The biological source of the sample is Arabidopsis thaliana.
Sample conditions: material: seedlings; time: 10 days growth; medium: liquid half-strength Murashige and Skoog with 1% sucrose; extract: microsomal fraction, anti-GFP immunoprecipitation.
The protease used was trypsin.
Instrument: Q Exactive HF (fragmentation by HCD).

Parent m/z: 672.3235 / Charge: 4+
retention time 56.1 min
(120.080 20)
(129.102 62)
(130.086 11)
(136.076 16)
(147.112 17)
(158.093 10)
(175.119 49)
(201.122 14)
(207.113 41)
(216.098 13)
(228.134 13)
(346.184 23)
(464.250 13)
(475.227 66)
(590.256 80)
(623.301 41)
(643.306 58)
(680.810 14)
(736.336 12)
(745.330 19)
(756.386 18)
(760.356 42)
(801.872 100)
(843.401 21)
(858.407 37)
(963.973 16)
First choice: KADEQALSQLLEDRDVDAVDENGR - 0.90
Monoisotopic mass: 2685.2842 Da
Precursor mass error: -7.2 ppm
Explained intensity: 73%
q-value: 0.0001
Neutral mass: 2685.265 Da
Stretches of unproven order: K1-A6, S8-Q9, R14-D17, A18-V19, N22-G23
Fragment annotation: [(175.119, "y1"), (346.184, "y3"), (475.227, "y4"), (590.256, "y5"), (760.356, "y7"), (623.301, "y11++"), (680.810, "y12++"), (745.330, "y13++"), (801.872, "y14++"), (858.407, "y15++"), (643.306, "b6"), (756.386, "b7"), (963.973, "b17++"), (158.093, "y1-NH3"), (201.122, "internal LS"), (216.098, "internal SQ")]